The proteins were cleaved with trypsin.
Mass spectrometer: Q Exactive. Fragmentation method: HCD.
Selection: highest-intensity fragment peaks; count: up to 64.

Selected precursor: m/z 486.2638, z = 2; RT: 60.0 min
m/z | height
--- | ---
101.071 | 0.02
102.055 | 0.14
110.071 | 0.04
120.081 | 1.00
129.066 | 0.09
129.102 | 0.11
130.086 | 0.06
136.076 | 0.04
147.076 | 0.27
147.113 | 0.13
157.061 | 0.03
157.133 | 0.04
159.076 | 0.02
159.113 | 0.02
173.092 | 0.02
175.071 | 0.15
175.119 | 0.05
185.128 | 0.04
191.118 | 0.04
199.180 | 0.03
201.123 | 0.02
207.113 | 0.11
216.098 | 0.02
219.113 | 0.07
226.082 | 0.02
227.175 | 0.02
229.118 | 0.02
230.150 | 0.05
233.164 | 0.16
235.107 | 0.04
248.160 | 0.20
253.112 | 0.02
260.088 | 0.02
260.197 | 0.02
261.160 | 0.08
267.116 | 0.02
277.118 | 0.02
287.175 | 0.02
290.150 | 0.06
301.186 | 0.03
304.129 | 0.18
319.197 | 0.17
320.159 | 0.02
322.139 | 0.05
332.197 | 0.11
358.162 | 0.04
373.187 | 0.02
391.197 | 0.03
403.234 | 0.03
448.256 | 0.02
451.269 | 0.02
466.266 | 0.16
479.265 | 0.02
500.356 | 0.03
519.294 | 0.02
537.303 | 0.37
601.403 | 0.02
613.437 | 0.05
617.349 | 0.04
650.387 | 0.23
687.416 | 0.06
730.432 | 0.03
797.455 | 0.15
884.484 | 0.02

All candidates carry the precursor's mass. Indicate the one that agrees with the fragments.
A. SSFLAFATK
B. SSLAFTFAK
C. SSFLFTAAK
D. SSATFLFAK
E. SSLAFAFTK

Result: A, SSFLAFATK. Per candidate, the matched b and y ions number 10 for A, 5 for B, 7 for C, 4 for D and 6 for E.

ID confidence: 99%
Labelled peaks:
120.081,Imm-F
537.303,y5
147.076,a2
650.387,y6
248.160,y2
304.129,b3-18
319.197,y3
233.164,int. FL-28
466.266,y4
175.071,b2
797.455,y7
147.113,y1
129.102,y1-18
332.197,int. FLA
207.113,int. SF-28
261.160,int. FL
219.113,int. AF
130.086,y1-17
290.150,int. AFA
230.150,y2-18
322.139,b3
191.118,int. AF-28
185.128,int. LA
235.107,int. SF
157.133,int. LA-28
157.061,b2-18
301.186,y3-18
391.197,int. AFAT
403.234,int. LAFA
173.092,int. AT
448.256,y4-18
884.484,y8
320.159,int. FAT
519.294,y5-18
479.265,int. FLAF